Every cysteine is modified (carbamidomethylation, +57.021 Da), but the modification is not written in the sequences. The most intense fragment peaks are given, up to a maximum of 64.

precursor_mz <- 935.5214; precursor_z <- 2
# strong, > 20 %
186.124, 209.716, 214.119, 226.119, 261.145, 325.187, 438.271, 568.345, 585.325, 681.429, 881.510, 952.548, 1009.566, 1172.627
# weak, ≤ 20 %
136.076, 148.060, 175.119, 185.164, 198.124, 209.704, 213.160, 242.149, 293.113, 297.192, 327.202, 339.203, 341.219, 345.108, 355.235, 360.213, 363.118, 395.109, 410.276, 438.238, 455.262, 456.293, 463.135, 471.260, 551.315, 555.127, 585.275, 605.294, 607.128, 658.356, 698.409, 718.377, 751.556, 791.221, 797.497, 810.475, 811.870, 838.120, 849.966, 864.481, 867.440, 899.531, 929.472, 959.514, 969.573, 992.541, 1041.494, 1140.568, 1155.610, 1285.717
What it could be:
1) NVLQLIEAAGYLPQVIE (almost certain, 99%)
Formula: C86H140N20O26 | Calculated monoisotopic mass: 1869.0248 Da | Mass error: +1.9 ppm | Termini: one end was not made by the enzyme | Order not shown by the fragments: N1-V2, P13-Q14
Peak labels: y1 = 148.060, y2 = 261.145, y3 = 360.213, y5 = 585.325, y6 = 698.409, b2 = 214.119, b3 = 327.202, b4 = 455.262, b5 = 568.345, b6 = 681.429, b7 = 810.475, b8 = 881.510, b9 = 952.548, b10 = 1009.566, b11 = 1172.627, b12 = 1285.717, b4-NH3 = 438.238, b5-NH3 = 551.315, b8-NH3 = 864.481, b10-NH3 = 992.541, b11-NH3 = 1155.610, a2 = 186.124, int. VL-CO = 185.164, int. PQ-CO = 198.124, int. VL = 213.160, int. PQ = 226.119, int. LQ = 242.149, int. PQV = 325.187, int. LPQ = 339.203, int. VLQ = 341.219, int. LQL = 355.235, int. LPQV = 438.271, imm(Y) = 136.076

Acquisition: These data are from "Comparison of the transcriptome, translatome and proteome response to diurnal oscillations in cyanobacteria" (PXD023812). Material from Synechocystis sp. PCC 6803 substr. GT-I was analysed. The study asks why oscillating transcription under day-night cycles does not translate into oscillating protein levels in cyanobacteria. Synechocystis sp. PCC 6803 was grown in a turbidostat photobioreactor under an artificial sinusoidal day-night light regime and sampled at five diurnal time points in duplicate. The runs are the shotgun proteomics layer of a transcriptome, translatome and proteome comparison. Recorded for this sample: strain: PCC 6803 substrain GT-I; material: cells; medium: BG-11; setting: turbidostat photobioreactor, artificial day-night light regime, 7% CO2. Protein cleavage by trypsin. The instrument in this experiment was Q Exactive HF; ions were fragmented by HCD.